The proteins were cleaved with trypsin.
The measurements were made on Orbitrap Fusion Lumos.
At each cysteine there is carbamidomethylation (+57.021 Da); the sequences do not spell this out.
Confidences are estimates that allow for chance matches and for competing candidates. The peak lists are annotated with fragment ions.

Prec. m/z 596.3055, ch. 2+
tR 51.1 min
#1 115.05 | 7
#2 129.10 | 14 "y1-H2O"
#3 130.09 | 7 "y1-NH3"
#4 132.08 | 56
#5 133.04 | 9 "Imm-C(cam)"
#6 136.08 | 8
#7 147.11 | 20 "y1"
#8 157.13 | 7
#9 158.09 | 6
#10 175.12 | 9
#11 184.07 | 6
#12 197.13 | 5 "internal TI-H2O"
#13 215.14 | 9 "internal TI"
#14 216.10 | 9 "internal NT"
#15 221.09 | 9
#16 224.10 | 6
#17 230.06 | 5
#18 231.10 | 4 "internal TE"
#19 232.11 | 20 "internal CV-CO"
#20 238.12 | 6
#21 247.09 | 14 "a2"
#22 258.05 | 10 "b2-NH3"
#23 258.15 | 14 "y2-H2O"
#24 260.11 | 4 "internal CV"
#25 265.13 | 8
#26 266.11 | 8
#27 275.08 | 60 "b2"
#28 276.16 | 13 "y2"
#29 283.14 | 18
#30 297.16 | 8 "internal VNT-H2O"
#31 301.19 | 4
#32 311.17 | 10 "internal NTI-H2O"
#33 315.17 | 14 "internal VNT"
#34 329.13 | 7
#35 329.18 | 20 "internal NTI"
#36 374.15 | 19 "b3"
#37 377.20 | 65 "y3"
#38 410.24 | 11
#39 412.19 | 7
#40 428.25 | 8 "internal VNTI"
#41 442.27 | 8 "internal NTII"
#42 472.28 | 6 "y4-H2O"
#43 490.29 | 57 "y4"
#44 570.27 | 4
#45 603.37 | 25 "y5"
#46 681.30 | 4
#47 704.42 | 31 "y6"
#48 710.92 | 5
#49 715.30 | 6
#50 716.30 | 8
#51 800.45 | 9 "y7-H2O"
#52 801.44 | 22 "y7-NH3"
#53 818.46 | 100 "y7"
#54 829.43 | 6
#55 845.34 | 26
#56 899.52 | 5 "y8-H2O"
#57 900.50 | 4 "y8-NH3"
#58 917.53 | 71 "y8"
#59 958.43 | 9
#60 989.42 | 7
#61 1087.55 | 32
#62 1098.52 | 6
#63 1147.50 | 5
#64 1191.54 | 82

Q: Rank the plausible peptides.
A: NCVNTIITEK
How sure: confident, 99%
Other possibilities: none in contention

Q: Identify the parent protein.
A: Succinyl-CoA:3-ketoacid-coenzyme A transferase (g.39555, A0A1B6GFN6, Cuerna arida), residues 458 to 467.

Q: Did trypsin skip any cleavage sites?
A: None present.